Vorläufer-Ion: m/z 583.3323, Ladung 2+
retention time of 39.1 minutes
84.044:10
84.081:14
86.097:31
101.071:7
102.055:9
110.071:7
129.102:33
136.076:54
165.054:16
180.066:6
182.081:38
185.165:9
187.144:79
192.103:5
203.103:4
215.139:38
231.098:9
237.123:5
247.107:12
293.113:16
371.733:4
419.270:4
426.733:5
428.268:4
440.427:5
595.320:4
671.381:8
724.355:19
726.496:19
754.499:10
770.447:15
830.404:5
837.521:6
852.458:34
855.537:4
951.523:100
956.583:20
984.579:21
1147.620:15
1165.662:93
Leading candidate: TIVKERGTVY [confident, 99%]
PTMs: none
Chemical formula: C52H88N14O16
Error: -0.2 ppm
Cleavages seen: 5 of 9
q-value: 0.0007
Protein: Peptidyl-prolyl cis-trans isomerase FKBP4 (FKBP4, Q02790)
Position in protein: 271-280
Protein's organism: Homo sapiens
Precursor neutral mass: 1164.650 Da
Peak identities:
immonium E-18: 84.044
immonium K-17: 84.081
immonium L/I: 86.097
immonium E: 102.055
immonium Y: 136.076
y1: 182.081
a2: 187.144
b2: 215.139
y7(2+): 426.733
y5: 595.320
y6: 724.355
y7: 852.458
y8: 951.523
a9: 956.583
b9: 984.579
precursor: 1165.662

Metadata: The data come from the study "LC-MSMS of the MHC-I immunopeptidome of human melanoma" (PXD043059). Taxon: Homo sapiens. The sample: extract: MHC class I immunoprecipitated peptides. There was no protease digestion in this experiment. Recorded on orbitrap.